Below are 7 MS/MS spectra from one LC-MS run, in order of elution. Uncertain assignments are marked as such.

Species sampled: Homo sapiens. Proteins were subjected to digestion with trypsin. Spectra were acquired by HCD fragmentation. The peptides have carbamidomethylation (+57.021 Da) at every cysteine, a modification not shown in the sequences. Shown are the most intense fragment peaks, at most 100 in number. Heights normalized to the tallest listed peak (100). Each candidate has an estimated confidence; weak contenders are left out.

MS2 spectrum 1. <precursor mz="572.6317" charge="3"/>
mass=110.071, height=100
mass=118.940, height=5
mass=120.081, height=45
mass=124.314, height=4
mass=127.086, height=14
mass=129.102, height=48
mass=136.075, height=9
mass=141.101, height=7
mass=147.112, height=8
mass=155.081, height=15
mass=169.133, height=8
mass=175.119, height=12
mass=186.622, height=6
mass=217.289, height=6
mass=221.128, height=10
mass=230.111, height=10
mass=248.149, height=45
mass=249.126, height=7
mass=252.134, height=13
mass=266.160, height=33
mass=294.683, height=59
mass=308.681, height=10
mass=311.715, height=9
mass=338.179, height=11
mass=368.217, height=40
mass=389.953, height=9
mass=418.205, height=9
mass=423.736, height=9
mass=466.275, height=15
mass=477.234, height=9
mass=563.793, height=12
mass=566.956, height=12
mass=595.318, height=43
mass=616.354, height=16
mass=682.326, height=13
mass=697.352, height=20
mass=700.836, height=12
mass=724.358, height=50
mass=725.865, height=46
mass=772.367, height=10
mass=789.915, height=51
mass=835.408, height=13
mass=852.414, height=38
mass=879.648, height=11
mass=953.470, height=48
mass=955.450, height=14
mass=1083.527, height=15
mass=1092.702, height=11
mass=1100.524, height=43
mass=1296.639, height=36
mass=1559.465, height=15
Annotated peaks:
- y1 +K, 147.112
- y3 +RY, 466.275
- y4 +E, 595.318
- y5 +E, 724.358
- y6 +Q, 852.414
- y7 +T, 953.470
- y7^2, 477.234
- y8 +F, 1100.524
- y10 +PV, 1296.639
- y11^2 +P, 697.352
- y12^2 +G, 725.865
- y13^2 +K, 789.915
- b2 +HK, 266.160
- b6, 616.354
- b6^2, 308.681
- y1-H2O, 129.102
- y6-NH3^2, 418.205
- b2-H2O, 248.149
- b8-H2O^2, 423.736
- precursor-NH3^3, 566.956
- GP-CO internal, 127.086
- GP internal, 155.081
- TQ internal, 230.111
- GPP internal, 252.134
- immonium H, 110.071
- immonium F, 120.081
- immonium Y, 136.075
Top candidate: HKGPPVFTQEERYK [near certain, 99%]
Bond coverage: 11 of 13
Order not shown by the fragments: P5-V6, R12-Y13

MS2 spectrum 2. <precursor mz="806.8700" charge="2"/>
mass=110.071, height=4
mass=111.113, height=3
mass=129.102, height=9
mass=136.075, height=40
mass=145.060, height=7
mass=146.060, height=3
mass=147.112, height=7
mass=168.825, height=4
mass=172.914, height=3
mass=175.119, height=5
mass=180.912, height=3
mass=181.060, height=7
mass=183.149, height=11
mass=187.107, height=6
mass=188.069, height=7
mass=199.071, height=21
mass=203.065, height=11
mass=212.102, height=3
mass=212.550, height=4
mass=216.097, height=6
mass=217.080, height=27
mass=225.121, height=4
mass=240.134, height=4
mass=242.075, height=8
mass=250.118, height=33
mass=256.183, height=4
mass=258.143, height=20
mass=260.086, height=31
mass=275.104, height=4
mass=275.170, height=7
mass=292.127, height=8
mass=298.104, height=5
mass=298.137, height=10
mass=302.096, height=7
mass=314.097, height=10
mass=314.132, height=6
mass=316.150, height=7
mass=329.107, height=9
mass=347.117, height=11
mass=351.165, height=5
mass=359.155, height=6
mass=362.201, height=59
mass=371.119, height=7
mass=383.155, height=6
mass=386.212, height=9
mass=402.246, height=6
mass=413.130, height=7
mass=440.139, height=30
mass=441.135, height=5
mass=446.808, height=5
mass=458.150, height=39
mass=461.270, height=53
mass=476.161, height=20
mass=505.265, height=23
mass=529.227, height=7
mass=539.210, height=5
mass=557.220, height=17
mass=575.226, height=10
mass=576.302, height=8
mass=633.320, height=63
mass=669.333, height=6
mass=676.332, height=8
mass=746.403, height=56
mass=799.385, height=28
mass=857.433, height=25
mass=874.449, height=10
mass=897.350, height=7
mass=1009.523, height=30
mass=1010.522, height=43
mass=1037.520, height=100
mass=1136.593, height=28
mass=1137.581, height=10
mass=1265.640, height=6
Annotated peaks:
- y1 +K, 147.112
- y2 +Q, 275.170
- y3 +S, 362.201
- y4 +V, 461.270
- y5 +D, 576.302
- y6 +G, 633.320
- y7 +L, 746.403
- y8 +Q, 874.449
- y9 +Y, 1037.520
- y10 +V, 1136.593
- y11 +E, 1265.640
- b2 +SG, 145.060
- b3 +D, 260.086
- b4 +S, 347.117
- b5 +E, 476.161
- b6 +V, 575.226
- y1-H2O, 129.102
- y2-NH3, 258.143
- y8-NH3, 857.433
- b3-H2O, 242.075
- b4-H2O, 329.107
- b5-H2O, 458.150
- b6-H2O, 557.220
- VS internal, 187.107
- SE-H2O internal, 199.071
- DS internal, 203.065
- SQ internal, 216.097
- SE internal, 217.080
- YQ internal, 292.127
- SEV-H2O internal, 298.137
- SEV internal, 316.150
- GDVS internal, 359.155
- immonium Y, 136.075
Top candidate: SGDSEVYQLGDVSQK at M+1 [very likely, 90%]
Bond coverage: 13 of 14
Order not shown by the fragments: S1-G2

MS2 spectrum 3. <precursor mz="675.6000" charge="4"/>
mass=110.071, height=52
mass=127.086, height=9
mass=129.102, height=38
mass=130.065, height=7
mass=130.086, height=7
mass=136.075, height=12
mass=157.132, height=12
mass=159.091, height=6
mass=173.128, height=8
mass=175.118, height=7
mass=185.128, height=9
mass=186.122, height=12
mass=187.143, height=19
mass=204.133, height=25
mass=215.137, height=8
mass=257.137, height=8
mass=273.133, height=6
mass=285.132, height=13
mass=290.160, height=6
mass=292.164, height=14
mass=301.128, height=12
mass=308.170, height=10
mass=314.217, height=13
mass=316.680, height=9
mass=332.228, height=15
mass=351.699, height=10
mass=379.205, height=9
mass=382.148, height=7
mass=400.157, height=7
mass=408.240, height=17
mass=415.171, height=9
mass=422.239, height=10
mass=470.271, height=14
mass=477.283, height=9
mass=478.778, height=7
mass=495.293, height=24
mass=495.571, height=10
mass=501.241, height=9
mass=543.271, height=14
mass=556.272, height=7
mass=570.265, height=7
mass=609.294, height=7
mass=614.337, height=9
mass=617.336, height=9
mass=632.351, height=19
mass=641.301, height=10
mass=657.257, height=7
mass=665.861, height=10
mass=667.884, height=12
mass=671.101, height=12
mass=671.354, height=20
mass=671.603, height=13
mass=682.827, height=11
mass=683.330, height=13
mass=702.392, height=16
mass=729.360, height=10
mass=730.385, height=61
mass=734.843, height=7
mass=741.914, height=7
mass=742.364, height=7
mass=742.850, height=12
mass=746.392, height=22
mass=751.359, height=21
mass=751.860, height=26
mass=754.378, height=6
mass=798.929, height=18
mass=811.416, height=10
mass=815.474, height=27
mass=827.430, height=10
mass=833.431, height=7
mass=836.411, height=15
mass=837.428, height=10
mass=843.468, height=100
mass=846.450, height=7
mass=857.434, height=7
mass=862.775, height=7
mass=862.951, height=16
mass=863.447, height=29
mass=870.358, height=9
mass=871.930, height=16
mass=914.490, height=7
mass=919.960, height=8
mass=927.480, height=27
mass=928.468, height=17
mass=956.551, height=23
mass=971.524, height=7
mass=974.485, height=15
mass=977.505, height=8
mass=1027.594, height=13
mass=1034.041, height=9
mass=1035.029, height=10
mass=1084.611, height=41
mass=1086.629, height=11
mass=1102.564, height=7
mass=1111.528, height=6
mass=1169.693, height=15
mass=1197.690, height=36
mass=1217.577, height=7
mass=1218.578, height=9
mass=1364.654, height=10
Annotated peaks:
- y2 +GK, 204.133
- y3 +K, 332.228
- y4 +Y, 495.293
- y5 +H, 632.351
- y5^2, 316.680
- y6 +N, 746.392
- y9 +QEV, 1102.564
- y10 +D, 1217.577
- y10^2, 609.294
- y11 +F, 1364.654
- y11^2, 682.827
- y12^2 +H, 751.359
- y12^3, 501.241
- y14^2 +GL, 836.411
- y15^2 +A, 871.930
- y16^2 +I, 928.468
- b2 +LA, 185.128
- b4 +ER, 470.271
- b6 +PY, 730.385
- b7 +I, 843.468
- b7^2, 422.239
- b8 +I, 956.551
- b8^2, 478.778
- b9 +A, 1027.594
- b10 +G, 1084.611
- b11 +L, 1197.690
- b12^2 +H, 667.884
- b14^2 +FD, 798.929
- b15^2 +Q, 862.951
- b16^2 +E, 927.480
- b18^2 +VN, 1034.041
- y1-H2O, 129.102
- y1-NH3, 130.086
- y2-H2O, 186.122
- y3-H2O, 314.217
- y4-H2O, 477.283
- y5-NH3^2, 308.170
- y6-NH3, 729.360
- y9-NH3^2, 543.271
- y12-H2O^2, 742.364
- y12-NH3^2, 742.850
- y16-NH3^2, 919.960
- a2, 157.132
- a6, 702.392
- a7, 815.474
- a11, 1169.693
- precursor-NH3^4, 671.101
- HF-CO internal, 257.137
- HY-CO internal, 273.133
- HF internal, 285.132
- YK internal, 292.164
- HY internal, 301.128
- AGLH internal, 379.205
- HFD internal, 400.157
- NHY internal, 415.171
- immonium H, 110.071
- immonium Y, 136.075
- precursor-NH3^4 13C, 671.354
- precursor-NH3^4 13C2, 671.603
- y11^2 13C, 683.330
- y12^2 13C, 751.860
- b15^2 13C, 863.447
- y10 13C, 1218.578
Top candidate: LAERPYIIAGLHFDQEVNHYKGK at M+1 [very likely, 90%]
Bond coverage: 18 of 22
Order not shown by the fragments: L1-A2, E3-R4, P5-Y6, G22-K23

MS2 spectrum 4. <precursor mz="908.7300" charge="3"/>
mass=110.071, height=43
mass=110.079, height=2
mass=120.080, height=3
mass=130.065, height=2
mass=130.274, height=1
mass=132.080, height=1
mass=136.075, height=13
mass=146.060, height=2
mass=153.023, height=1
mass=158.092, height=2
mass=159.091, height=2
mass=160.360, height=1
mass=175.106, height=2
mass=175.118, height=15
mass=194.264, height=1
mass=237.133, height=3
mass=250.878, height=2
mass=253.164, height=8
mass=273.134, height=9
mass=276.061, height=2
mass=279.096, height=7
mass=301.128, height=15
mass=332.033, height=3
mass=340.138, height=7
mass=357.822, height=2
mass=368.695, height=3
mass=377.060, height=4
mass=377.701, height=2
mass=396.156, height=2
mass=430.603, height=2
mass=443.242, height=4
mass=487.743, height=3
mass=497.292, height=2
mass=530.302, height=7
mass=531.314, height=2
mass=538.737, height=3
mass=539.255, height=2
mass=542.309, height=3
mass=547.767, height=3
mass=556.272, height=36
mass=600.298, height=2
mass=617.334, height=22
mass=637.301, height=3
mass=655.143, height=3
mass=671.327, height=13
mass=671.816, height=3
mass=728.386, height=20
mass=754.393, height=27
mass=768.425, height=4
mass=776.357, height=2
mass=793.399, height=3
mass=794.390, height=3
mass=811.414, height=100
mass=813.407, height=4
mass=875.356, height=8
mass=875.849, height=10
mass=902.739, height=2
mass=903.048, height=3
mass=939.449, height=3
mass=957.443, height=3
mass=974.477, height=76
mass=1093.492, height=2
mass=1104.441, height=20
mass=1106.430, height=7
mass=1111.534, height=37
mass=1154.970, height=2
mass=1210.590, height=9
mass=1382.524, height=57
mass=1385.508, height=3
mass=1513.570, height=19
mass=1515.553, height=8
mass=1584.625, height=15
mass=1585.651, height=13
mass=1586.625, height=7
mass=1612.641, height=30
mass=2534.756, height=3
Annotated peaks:
- y1 +R, 175.118
- y4 +NQL, 530.302
- y5 +S, 617.334
- y6 +H, 754.393
- y6^2, 377.701
- y7 +G, 811.414
- y8 +Y, 974.477
- y8^2, 487.743
- y9 +H, 1111.534
- y9^2, 556.272
- y10 +V, 1210.590
- y11^2 +M, 671.327
- b14^2, 875.356
- y1-NH3, 158.092
- y6-H2O^2, 368.695
- y7-H2O, 793.399
- y7-NH3, 794.390
- y8-NH3, 957.443
- VH internal, 237.133
- HY-CO internal, 273.134
- CD internal, 276.061
- YD internal, 279.096
- HY internal, 301.128
- immonium H, 110.071
- immonium Y, 136.075
- immonium W, 159.091
Top candidate: AVRVWCDGCYDMVHYGHSNQLR at M+1 [very likely, 90%]
Bond coverage: 9 of 21
Order not shown by the fragments: A1-D11, N19-L21

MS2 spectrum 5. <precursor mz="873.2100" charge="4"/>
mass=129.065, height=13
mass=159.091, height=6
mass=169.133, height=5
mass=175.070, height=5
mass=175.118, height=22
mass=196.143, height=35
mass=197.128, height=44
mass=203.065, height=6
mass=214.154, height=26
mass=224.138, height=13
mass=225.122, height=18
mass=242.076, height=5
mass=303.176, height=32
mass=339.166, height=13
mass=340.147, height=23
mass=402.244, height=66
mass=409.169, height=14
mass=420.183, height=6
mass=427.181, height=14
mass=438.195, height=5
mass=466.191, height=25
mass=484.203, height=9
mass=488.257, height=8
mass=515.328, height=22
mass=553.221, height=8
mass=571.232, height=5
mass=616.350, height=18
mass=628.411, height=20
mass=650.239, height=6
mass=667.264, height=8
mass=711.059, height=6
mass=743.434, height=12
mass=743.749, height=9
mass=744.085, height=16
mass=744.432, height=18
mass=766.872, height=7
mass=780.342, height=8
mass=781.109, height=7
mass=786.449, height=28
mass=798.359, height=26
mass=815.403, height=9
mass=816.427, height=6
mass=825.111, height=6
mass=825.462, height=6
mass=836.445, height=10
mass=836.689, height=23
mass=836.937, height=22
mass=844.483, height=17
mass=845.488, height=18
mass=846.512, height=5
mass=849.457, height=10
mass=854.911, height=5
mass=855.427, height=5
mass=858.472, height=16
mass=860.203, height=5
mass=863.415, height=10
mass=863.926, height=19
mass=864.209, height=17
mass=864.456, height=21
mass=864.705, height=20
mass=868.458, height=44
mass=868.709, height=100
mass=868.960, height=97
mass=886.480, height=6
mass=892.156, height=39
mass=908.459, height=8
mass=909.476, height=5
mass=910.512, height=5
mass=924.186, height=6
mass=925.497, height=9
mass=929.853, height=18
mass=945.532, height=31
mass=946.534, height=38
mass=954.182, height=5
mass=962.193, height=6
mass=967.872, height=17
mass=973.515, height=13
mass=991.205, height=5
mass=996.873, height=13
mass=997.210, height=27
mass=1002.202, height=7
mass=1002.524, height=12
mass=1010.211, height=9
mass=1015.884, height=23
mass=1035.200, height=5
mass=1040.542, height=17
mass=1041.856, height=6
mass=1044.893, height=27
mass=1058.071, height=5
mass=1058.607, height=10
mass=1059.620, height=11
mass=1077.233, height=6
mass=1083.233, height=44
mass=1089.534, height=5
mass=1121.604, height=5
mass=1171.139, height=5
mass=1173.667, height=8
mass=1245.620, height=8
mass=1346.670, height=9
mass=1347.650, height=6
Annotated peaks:
- y5, 616.350
- y7 +YE, 908.459
- y17^3, 711.059
- y19^3 +LI, 786.449
- y21^3 +TD, 858.472
- y22^3 +T, 892.156
- y23^3 +L, 929.853
- y24^3 +N, 967.872
- y25^3 +S, 996.873
- y26^3 +G, 1015.884
- y27^3 +S, 1044.893
- y28^3 +D, 1083.233
- b2-H2O, 224.138
- b2-NH3, 225.122
- b3-H2O, 339.166
- b3-NH3, 340.147
- b4-NH3, 427.181
- b5-NH3, 484.203
- b6-NH3, 571.232
- b8-NH3, 798.359
- a2, 214.154
- precursor-H2O^4, 868.458
- precursor-NH3^4, 868.709
- precursor-NH3^4 13C, 868.960
- y25^3 13C, 997.210
Top candidate: QIDSGSNLTTDLIVQRIITNRLEYEARNQK at M+1 [long shot, 35%]; or QIDSGSNLTTDLIVQRIITN(+0.98)RLEYEARNQK [long shot, 25%]; or QIDSGSNLTTDLIVQ(+0.98)RIITNRLEYEARNQK [long shot, 15%]; or QIDSGSN(+0.98)LTTDLIVQRIITNRLEYEARNQK [long shot, 15%]

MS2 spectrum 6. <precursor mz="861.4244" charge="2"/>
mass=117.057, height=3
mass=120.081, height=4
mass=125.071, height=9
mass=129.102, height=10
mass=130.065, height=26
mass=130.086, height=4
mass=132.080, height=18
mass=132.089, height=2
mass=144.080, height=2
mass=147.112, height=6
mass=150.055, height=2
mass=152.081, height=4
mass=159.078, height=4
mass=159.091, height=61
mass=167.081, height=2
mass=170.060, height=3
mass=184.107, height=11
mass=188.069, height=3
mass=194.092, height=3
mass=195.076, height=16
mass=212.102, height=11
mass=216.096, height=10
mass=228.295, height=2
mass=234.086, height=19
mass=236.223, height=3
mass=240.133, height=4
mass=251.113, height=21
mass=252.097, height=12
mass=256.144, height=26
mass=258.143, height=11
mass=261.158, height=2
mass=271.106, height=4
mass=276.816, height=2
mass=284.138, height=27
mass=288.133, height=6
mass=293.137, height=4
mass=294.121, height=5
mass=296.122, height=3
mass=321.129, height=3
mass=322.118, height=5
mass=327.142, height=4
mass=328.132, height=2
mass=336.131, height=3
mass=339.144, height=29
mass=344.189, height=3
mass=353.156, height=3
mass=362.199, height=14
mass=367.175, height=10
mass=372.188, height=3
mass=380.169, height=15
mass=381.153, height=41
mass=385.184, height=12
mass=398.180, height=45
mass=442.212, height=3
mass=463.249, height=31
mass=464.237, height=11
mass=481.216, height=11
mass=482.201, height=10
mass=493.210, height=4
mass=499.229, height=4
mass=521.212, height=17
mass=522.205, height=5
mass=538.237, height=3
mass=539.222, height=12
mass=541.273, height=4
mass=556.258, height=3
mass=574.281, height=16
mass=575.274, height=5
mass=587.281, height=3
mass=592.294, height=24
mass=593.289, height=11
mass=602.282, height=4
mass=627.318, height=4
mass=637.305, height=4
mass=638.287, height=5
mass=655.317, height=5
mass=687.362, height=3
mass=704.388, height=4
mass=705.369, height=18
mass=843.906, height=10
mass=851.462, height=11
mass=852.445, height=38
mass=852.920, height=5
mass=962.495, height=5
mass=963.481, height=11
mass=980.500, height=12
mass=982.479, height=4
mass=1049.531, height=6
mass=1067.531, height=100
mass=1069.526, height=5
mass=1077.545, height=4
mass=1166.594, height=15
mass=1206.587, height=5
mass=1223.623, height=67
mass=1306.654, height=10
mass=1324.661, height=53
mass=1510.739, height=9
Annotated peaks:
- y1 +K, 147.112
- y3 +SQ, 362.199
- y4 +T, 463.249
- y5 +Q(+0.98), 592.294
- y6 +L, 705.369
- y7 +F, 852.445
- y8 +Q, 980.500
- y9 +S, 1067.531
- y10 +V, 1166.594
- y11 +G, 1223.623
- y12 +T, 1324.661
- y13 +W, 1510.739
- b2 +NP, 212.102
- b3 +W, 398.180
- b4 +T, 499.229
- b5 +G, 556.258
- b6 +V, 655.317
- y1-H2O, 129.102
- y1-NH3, 130.086
- y2-NH3, 258.143
- y3-H2O, 344.189
- y5-H2O, 574.281
- y5-NH3, 575.274
- y6-H2O, 687.362
- y8-H2O, 962.495
- y8-NH3, 963.481
- y9-H2O, 1049.531
- y11-NH3, 1206.587
- y12-H2O, 1306.654
- b2-H2O, 194.092
- b2-NH3, 195.076
- b3-H2O, 380.169
- b3-NH3, 381.153
- b4-H2O, 481.216
- b4-NH3, 482.201
- b5-H2O, 538.237
- b5-NH3, 539.222
- b6-H2O, 637.305
- b6-NH3, 638.287
- a2, 184.107
- a6, 627.318
- precursor-NH3^2, 852.920
- SQ internal, 216.096
- PW-CO internal, 256.144
- FL internal, 261.158
- PW internal, 284.138
- WT internal, 288.133
- PWT-H2O internal, 367.175
- GVSQ internal, 372.188
- PWT internal, 385.184
- PWTGV internal, 541.273
- immonium F, 120.081
- immonium W, 159.091
Top candidate: NPWTGVSQFLQ(+0.98)TSQK [near certain, 99%]
Bond coverage: 12 of 14
Order not shown by the fragments: N1-P2, S13-Q14

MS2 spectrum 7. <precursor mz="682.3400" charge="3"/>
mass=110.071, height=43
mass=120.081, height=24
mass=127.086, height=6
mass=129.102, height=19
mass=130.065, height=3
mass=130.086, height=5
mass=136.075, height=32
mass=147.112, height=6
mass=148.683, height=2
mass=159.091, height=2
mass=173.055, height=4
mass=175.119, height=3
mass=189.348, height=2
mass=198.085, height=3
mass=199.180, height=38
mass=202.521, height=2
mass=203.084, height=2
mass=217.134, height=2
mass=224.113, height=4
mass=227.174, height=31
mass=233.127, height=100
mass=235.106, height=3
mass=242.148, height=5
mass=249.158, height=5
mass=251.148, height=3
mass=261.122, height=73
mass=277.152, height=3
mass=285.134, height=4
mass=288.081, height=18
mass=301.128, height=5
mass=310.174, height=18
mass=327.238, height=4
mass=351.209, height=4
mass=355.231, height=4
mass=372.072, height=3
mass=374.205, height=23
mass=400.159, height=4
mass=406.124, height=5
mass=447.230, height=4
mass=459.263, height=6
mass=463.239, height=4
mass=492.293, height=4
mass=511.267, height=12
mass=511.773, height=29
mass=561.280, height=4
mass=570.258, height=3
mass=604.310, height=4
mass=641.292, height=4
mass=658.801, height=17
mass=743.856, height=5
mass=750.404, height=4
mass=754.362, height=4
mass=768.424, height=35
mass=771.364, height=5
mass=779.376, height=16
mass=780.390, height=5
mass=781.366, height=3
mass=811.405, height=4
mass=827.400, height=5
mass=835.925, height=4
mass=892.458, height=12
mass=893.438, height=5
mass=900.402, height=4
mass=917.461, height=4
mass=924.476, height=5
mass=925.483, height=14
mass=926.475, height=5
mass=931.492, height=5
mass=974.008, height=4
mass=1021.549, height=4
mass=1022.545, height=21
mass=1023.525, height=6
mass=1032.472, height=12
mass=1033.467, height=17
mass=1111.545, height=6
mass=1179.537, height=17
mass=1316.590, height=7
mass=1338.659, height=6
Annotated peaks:
- y1 +K, 147.112
- y2 +Y, 310.174
- y3 +H, 447.230
- y4 +N, 561.280
- y7 +QEV, 917.461
- y8 +D, 1032.472
- y9 +F, 1179.537
- y10 +H, 1316.590
- y10^2, 658.801
- y12^2 +GL, 743.856
- y13^2 +A, 779.376
- y14^2 +I, 835.925
- y15^2 +I, 892.458
- y16^2 +Y, 974.008
- b2 +PY, 261.122
- b3 +I, 374.205
- y1-H2O, 129.102
- y1-NH3, 130.086
- y6-H2O, 771.364
- y14-NH3^2, 827.400
- a2, 233.127
- II-CO internal, 199.180
- II internal, 227.174
- IAG internal, 242.148
- YI-CO internal, 249.158
- LH internal, 251.148
- YI internal, 277.152
- HF internal, 285.134
- HY internal, 301.128
- IIAG internal, 355.231
- HFD internal, 400.159
- immonium H, 110.071
- immonium F, 120.081
- immonium Y, 136.075
- y8 13C, 1033.467
Top candidate: PYIIAGLHFDQEVNHYK at M+1 [very likely, 90%]
Bond coverage: 13 of 16
Order not shown by the fragments: G6-L7, Q11-V13